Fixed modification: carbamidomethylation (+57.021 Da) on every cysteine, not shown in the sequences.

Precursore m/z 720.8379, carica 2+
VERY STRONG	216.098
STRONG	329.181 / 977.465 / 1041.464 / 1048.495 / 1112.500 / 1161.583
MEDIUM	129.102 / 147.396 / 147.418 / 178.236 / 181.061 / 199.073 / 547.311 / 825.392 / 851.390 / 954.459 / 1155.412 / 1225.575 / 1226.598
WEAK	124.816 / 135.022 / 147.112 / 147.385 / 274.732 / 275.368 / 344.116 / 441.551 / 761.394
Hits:
1) SQLASEMM[Oxidation]SAELK | uncertain
2) SQLASEM[Oxidation]MSAELK | uncertain
Organism: Trichoplusia ni
Ions assigned, assuming the first: 147.112 [y1] | 547.311 [y5] | 825.392 [y7] | 1041.464 [y9] | 1112.500 [y10] | 1225.575 [y11] | 216.098 [b2] | 329.181 [b3] | 129.102 [y1-H2O] | 977.465 [y9-CH4SO] | 1048.495 [y10-CH4SO] | 1161.583 [y11-CH4SO] | 199.073 [b2-NH3]

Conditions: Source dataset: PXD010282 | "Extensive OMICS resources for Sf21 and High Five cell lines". The study covers Spodoptera frugiperda and Trichoplusia ni. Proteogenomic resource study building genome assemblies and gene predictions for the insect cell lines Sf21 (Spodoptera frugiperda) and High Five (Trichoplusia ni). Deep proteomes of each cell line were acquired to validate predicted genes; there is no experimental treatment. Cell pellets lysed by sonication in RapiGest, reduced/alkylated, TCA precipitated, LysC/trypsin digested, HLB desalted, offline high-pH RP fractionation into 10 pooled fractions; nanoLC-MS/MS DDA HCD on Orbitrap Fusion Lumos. Sample conditions: strain: High Five; material: cells; extract: tryptic peptides, high pH reversed-phase prefractionated; method: MaxQuant Andromeda peak list, HCD FTMS. The proteins underwent trypsin digestion. Multiply charged fragments may be listed at their singly charged m/z, since the data were charge-deconvoluted.